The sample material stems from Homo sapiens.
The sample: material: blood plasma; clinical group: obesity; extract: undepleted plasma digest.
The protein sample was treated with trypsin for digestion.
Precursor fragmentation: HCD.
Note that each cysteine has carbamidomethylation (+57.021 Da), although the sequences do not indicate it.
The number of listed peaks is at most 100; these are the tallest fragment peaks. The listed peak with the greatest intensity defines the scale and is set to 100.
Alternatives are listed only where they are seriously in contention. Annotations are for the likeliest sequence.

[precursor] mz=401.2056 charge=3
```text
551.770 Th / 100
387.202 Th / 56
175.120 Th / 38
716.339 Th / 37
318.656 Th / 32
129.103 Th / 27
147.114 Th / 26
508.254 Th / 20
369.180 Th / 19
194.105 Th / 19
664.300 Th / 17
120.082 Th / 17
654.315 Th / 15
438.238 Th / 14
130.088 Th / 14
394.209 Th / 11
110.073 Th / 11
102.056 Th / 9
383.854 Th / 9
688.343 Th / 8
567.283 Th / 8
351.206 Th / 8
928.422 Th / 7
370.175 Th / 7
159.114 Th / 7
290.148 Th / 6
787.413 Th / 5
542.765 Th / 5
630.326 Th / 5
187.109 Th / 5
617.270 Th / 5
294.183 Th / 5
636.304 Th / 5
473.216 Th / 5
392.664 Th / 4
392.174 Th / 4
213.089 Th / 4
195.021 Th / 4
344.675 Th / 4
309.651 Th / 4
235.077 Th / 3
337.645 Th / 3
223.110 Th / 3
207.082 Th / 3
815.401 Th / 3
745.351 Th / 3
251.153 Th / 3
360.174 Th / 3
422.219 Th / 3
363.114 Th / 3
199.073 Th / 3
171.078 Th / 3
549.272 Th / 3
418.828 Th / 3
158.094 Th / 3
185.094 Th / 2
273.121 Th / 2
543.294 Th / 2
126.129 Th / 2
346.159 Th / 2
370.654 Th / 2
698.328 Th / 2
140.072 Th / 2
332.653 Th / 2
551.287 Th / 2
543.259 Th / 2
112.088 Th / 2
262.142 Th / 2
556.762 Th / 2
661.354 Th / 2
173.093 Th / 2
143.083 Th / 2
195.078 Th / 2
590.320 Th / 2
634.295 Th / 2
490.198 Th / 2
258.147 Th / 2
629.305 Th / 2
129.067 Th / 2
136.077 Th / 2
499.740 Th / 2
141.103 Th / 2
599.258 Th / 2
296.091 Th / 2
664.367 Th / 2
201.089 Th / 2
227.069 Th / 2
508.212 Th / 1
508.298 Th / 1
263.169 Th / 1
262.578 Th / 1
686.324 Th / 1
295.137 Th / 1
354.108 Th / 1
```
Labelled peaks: y1 +R = 175.120 | y2 +D = 290.148 | y3 +P = 387.202 | y3^2 = 194.105 | y5 +GV = 543.294 | y6 +S = 630.326 | y7 +D = 745.351 | y9^2 +NR = 508.254 | y10^2 +S = 551.770 | b2 +VS = 187.109 | b7 = 716.339 | b8 +V = 815.401 | y1-NH3 = 158.094 | y2-NH3 = 273.121 | y3-NH3 = 370.175 | y9-NH3^2 = 499.740 | y10-H2O^2 = 542.765 | y10-NH3^2 = 543.259 | b7-H2O = 698.328 | a2 = 159.114 | a7 = 688.343 | a8 = 787.413 | internal-PD-CO = 185.094 | internal-PD = 213.089 | internal-GVPD = 369.180 | internal-SNRD = 473.216 | imm R-NH3 = 112.088
Candidates, best first:
- VSNRDSGVPDR - very strong
Mods: none | Formula: C47H80N18O19 | Calculated mass: 1200.5847 Da | Explained intensity: 51% | Organism: Homo sapiens | Measured neutral mass: 1200.595 Da